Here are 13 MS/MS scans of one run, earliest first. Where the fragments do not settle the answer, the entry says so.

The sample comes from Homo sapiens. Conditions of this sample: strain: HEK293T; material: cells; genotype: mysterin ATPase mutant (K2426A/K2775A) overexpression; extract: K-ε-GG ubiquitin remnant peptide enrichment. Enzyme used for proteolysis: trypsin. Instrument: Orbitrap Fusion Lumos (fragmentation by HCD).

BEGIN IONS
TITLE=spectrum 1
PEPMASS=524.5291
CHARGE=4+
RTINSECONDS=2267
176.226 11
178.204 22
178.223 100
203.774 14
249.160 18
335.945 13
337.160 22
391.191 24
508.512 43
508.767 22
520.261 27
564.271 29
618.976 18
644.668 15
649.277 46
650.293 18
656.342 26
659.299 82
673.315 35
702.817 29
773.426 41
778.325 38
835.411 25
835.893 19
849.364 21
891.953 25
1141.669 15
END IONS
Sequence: KLALK(gg)YHPDKNPNEGEK
Conf.: uncertain
Alternatives: K(gg)LALKYHPDKNPNEGEK (outside chance)
From protein: DnaJ homolog subfamily A member 1 (DNAJA1, P31689)
Fragment matches (best match): 337.16: y6++; 564.27: y10++; 656.34: y16+++; 673.32: y6; 835.41: y13++; 891.95: y14++

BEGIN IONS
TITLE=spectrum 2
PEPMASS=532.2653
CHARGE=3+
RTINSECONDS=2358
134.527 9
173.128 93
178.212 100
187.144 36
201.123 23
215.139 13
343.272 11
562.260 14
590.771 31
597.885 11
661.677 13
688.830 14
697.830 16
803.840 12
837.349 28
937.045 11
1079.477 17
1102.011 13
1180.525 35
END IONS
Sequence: TVTITK(gg)EDESTEK
Conf.: probable
Modifications: a diglycine remnant of ubiquitin on K6; Explained intensity: 61%; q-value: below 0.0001; From protein: E3 ubiquitin-protein ligase RAD18 (RAD18, Q9NS91); Order not shown by the fragments: T1-V2, T3-I4, E7-K13
Fragment matches: 173.13: a2; 187.14: internal-TI-CO; 201.12: b2; 215.14: internal-TI; 590.77: y9++; 688.83: y11-H2O++; 697.83: y11++; 837.35: y7; 1079.48: y8; 1180.53: y9

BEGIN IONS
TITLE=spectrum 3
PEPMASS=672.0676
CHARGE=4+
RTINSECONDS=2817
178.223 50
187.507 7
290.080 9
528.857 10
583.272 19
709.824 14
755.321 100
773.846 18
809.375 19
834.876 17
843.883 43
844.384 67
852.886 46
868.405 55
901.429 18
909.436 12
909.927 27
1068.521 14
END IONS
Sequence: SK(gg)TSKTHTDTESEASILGDSGEYK
Conf.: uncertain
Alternatives: SKTSK(gg)THTDTESEASILGDSGEYK (uncertain)
From protein: Peptidyl-tRNA hydrolase 2, mitochondrial (PTRH2, Q9Y3E5)
Fragment matches (best match): 583.27: y5; 755.32: y7; 773.85: b13++; 809.38: b14++; 843.88: b15-H2O++; 844.38: b15-NH3++; 852.89: b15++; 868.41: y8; 909.44: b16++; 1068.52: y10

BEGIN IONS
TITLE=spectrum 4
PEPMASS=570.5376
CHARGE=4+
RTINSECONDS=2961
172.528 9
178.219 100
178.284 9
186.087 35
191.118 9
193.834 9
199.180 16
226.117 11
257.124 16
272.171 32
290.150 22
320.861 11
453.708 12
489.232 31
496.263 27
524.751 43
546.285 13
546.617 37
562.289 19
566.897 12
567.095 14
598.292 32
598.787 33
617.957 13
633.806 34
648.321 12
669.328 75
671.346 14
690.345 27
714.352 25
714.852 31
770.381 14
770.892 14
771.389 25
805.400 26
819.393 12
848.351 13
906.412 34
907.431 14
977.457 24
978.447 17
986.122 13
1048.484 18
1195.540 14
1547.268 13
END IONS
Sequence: ANATAK(gg)ATVAAFAASEGHSHPR
Conf.: secure
Modifications: a diglycine remnant of ubiquitin on K6; Explained intensity: 48%; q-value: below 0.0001; From protein: Protein lin-7 homolog C (LIN7C, Q9NUP9); Order not shown by the fragments: A1-N2, T4-K6, A7-V9, G17-H18, S19-H20, P21-R22
Fragment matches: 186.09: b2; 257.12: b3; 272.17: y2; 290.15: internal-AAF; 453.71: y8++; 489.23: y9++; 496.26: y4; 524.75: y10++; 598.29: y11++; 633.81: y12++; 669.33: y13++; 671.35: b6; 690.35: y6; 819.39: y7; 906.41: y8; 977.46: y9; 1048.48: y10; 1195.54: y11

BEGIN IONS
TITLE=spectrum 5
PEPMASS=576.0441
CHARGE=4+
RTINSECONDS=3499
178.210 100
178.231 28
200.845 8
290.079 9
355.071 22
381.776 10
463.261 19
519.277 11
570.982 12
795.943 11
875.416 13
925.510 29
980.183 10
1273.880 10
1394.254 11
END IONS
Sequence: LAK(gg)FDGEVIC(cam)EPPNNKLDK
Conf.: uncertain
Fragment matches: 463.26: y8++; 519.28: y9-NH3++; 875.42: b7; 925.51: y8

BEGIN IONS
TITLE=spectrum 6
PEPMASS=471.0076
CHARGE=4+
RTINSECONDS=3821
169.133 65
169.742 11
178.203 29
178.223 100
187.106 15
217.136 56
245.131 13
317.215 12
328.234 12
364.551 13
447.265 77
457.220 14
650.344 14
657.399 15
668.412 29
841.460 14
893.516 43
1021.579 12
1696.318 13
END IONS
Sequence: LMMEK(gg)LGAPQTHLGLK
Conf.: probable
Modifications: a diglycine remnant of ubiquitin on K5; Explained intensity: 44%; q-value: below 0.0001; Order not shown by the fragments: L1-M2, M3-L6, G7-A8, P9-Q10, T11-L13, G14-K16
Fragment matches: 217.14: a2; 245.13: b2; 317.22: y3; 447.27: y8++; 668.41: y6; 893.52: y8; 1021.58: y10

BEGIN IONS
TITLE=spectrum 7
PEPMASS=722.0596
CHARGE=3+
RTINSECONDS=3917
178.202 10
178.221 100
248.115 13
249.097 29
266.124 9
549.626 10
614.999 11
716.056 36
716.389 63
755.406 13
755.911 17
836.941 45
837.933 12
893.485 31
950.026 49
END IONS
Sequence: QHLIYMLNLHRPTC(cam)IVR
Conf.: probable
Modifications: carbamidomethylation on C14; Explained intensity: 68%; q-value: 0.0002; From protein: Cyclic AMP-dependent transcription factor ATF-3 (ATF3, P18847); Order not shown by the fragments: Q1-H2, M6-R17
Fragment matches: 248.12: b2-H2O; 249.10: b2-NH3; 266.12: b2; 716.06: precursor-H2O+++; 716.39: precursor-NH3+++; 755.41: y12++; 755.91: y12++ M+1; 836.94: y13++; 893.49: y14++; 950.03: y15++

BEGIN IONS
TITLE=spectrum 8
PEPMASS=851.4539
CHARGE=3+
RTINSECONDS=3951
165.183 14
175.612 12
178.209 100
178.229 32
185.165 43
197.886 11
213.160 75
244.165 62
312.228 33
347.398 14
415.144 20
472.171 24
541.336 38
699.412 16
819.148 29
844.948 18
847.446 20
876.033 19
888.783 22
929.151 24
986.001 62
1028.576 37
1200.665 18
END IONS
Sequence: VIVVGNPANTNC(cam)LTASK(gg)SAPSIPK
Conf.: probable
Modifications: carbamidomethylation on C12 and a diglycine remnant of ubiquitin on K17; Explained intensity: 54%; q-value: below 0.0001; From protein: Malate dehydrogenase, cytoplasmic (MDH1, P40925); Order not shown by the fragments: V1-I2, V4-N6, P7-N9, T10-L13, T14-A15, S16-K17, S18-A19, P20-I22, P23-K24
Fragment matches: 185.17: a2; 213.16: b2; 244.17: y2; 312.23: b3; 541.34: y5; 699.41: y7; 844.95: y15++; 986.00: y18++; 1028.58: y9; 1200.67: y11

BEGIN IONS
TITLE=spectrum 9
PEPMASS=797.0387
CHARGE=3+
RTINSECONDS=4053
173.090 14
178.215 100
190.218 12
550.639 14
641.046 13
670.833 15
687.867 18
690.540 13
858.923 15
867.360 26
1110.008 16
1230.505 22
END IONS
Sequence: TASTEADKK(gg)LSEFDVEMSMR
Conf.: outside chance
Alternatives: TASTEADK(gg)KLSEFDVEMSMR (outside chance)
Fragment matches (best match): 173.09: b2; 867.36: y7; 1230.51: y10

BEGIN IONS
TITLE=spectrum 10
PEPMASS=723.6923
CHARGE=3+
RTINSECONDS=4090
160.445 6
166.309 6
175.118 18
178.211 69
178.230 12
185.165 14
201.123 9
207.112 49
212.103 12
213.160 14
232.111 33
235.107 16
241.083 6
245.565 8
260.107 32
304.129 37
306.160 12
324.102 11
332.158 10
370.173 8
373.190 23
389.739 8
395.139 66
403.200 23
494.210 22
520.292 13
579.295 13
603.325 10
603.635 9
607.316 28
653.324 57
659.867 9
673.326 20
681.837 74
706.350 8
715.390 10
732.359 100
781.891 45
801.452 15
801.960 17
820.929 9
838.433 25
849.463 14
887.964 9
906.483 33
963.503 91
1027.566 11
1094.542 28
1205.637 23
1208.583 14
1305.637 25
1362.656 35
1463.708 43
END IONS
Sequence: AYC(cam)VLVTGPNMGGK(gg)STLMR
Conf.: secure
Modifications: carbamidomethylation on C3 and a diglycine remnant of ubiquitin on K14; Explained intensity: 73%; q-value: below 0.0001; From protein: DNA mismatch repair protein Msh6 (MSH6, P52701); Order not shown by the fragments: A1-Y2, L5-V6, T16-L17
Fragment matches: 175.12: y1; 185.17: internal-VL-CO; 201.12: internal-VT; 207.11: a2; 212.10: internal-PN; 213.16: internal-VL; 232.11: internal-C(cam)V-CO; 235.11: b2; 260.11: internal-C(cam)V; 306.16: y2; 324.10: internal-YC(cam); 370.17: internal-TGPN; 373.19: internal-C(cam)VL; 395.14: b3; 494.21: b4; 520.29: y4; 607.32: y5; 653.32: y11++; 673.33: y12-NH3++; 681.84: y12++; 706.35: b6; 732.36: y13++; 838.43: y15++; 849.46: y6; 887.96: y16++; 906.48: y7; 963.50: y8; 1094.54: y9; 1208.58: y10; 1305.64: y11; 1362.66: y12; 1463.71: y13

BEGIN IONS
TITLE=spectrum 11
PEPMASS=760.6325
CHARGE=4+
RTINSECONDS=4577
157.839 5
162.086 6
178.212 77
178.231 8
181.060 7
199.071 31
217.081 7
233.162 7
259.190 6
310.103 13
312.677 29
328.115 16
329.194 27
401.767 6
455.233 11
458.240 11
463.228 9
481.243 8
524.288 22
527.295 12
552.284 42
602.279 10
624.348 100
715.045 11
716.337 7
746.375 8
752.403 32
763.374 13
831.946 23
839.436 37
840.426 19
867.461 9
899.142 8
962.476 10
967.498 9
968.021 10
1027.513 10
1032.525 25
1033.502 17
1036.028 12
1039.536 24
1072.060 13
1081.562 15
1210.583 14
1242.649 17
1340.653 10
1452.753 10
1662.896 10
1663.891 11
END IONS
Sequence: (ac)-SSEPPPPYPGGPTAPLLEEK(gg)SGAPPTPGR
Conf.: probable
Modifications: acetylation on the N-terminus and a diglycine remnant of ubiquitin on K20; Explained intensity: 55%; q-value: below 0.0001; From protein: Cell death-inducing p53-target protein 1 (CDIP1, Q9H305); Order not shown by the fragments: S1-S2, E3-Y8, P9-T13, P15-L16, L17-E19, G22-A23, P25-T26, P27-R29
Fragment matches: 199.07: b2-H2O; 217.08: b2; 312.68: y6++; 328.12: b3-H2O; 329.19: y3; 455.23: internal-PPPY; 458.24: internal-K(gg)SGA; 481.24: internal-PGGPTA; 527.30: y5; 552.28: internal-PPPPY; 624.35: y6; 715.05: y21+++; 716.34: b7-H2O; 752.40: y8; 831.95: y15++; 839.44: y9; 867.46: y16++; 1072.06: y21++; 1081.56: y10; 1452.75: y13; 1662.90: y15; 1663.89: y15 M+1

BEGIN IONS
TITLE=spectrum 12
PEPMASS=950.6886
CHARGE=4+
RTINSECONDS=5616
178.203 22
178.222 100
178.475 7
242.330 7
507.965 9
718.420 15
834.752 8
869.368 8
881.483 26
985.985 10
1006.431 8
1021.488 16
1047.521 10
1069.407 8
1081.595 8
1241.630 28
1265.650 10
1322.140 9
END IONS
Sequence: SSWVMTC(cam)AYAPSGNFVAC(cam)GGLDNIC(cam)SIYSLK(gg)TR
Conf.: uncertain
Fragment matches: 718.42: y5; 881.48: y6; 985.99: y16++; 1021.49: y17++; 1081.60: y8; 1241.63: y9; 1322.14: y23++

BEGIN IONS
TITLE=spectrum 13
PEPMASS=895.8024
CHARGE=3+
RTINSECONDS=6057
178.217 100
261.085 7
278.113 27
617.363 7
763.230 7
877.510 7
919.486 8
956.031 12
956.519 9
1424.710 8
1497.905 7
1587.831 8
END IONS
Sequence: YNLPESAPLIYNSFAQFLVK(gg)EK
Conf.: uncertain
Fragment matches: 261.09: b2-NH3; 278.11: b2; 617.36: y4; 877.51: y6; 956.03: y15++; 1587.83: y12